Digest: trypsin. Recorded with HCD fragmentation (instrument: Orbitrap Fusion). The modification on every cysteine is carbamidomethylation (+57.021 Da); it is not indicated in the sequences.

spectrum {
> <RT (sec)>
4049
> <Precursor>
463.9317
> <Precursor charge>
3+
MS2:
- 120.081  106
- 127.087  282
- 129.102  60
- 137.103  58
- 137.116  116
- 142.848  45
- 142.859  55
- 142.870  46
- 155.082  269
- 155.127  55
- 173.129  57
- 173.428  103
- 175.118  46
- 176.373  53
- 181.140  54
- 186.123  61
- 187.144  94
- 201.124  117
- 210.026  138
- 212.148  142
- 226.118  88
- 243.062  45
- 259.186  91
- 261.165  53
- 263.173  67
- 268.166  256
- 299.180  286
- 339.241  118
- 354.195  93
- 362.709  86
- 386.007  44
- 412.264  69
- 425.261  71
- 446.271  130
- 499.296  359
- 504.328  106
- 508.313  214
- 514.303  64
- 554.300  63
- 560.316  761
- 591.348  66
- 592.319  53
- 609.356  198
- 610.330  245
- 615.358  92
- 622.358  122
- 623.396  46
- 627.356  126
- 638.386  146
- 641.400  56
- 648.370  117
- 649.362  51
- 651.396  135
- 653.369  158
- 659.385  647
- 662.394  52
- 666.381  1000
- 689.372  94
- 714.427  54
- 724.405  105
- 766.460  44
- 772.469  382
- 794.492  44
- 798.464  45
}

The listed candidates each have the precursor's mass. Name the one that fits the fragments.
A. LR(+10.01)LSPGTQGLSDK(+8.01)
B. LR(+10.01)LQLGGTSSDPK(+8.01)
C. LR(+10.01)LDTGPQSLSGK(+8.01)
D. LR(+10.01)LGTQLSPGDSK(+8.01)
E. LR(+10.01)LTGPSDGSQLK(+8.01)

Choose C, LR(+10.01)LDTGPQSLSGK(+8.01). The b and y ion matches total 1 for A, 2 for B, 11 for C, 1 for D and 1 for E.

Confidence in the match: almost certain, 99%
Interpreted peaks:
137.116,y1-18
155.127,y1
212.148,y2
263.173,b2-17
299.180,y3
354.195,y7-17^2+
362.709,y7^2+
412.264,y4
499.296,y5
508.313,b4
591.348,b5-18
609.356,b5
610.330,y6-17
627.356,y6
638.386,a6
648.370,b6-18
666.381,b6
724.405,y7